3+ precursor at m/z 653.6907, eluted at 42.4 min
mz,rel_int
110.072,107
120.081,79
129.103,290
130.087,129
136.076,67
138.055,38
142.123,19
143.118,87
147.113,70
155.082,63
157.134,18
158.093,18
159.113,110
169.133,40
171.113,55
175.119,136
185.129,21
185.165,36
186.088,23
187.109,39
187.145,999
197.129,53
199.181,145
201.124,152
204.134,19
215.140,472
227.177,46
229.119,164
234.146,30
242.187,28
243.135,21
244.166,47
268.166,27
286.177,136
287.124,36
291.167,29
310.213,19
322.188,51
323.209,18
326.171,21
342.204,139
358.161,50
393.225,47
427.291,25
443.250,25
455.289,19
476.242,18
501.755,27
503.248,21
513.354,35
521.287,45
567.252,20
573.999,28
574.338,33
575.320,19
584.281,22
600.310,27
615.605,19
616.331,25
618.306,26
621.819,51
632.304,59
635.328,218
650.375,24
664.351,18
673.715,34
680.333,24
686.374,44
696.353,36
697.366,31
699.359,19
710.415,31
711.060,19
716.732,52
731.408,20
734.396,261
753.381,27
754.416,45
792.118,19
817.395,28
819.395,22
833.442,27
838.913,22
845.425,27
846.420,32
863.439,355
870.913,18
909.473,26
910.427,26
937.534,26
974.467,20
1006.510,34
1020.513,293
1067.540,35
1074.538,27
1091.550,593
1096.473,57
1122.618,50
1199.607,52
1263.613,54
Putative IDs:
1. LLDLIKPSYVHIM[Oxidation]ESGK, probability 0.90
PTMs: oxidation on M13; Chemical formula: C89H147N21O26S; Calculated monoisotopic mass: 1958.0547 Da; Explained intensity: 20%; Residues whose order the peaks leave open: P7-V10, M13-E14
Identified fragments: immonium H at 110.07; y1-H2O at 129.10; y1-NH3 at 130.09; immonium Y at 136.08; y1 at 147.11; y2-NH3 at 187.11; a2 at 199.18; y2 at 204.13; b2 at 227.18; y3 at 291.17; b3 at 342.20; a4 at 427.29; b4 at 455.29; y5-CH4SO at 503.25; y5 at 567.25; y11-CH4SO(2+) at 600.31; y6-CH4SO at 616.33; y11(2+) at 632.30; y6 at 680.33; y12(2+) at 696.35; y7 at 817.40; y11-CH4SO at 1199.61; y11 at 1263.61

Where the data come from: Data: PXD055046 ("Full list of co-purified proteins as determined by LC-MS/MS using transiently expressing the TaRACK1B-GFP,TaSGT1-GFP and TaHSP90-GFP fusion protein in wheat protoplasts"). The sample was sourced from Triticum aestivum. Experimental condition: material: protoplasts; genotype: transient expression of TaSGT1-GFP; treatment: bait TaSGT1-GFP; time: 16 h after transfection; extract: immunoprecipitation eluate. Enzyme: trypsin. Fragmentation type: HCD.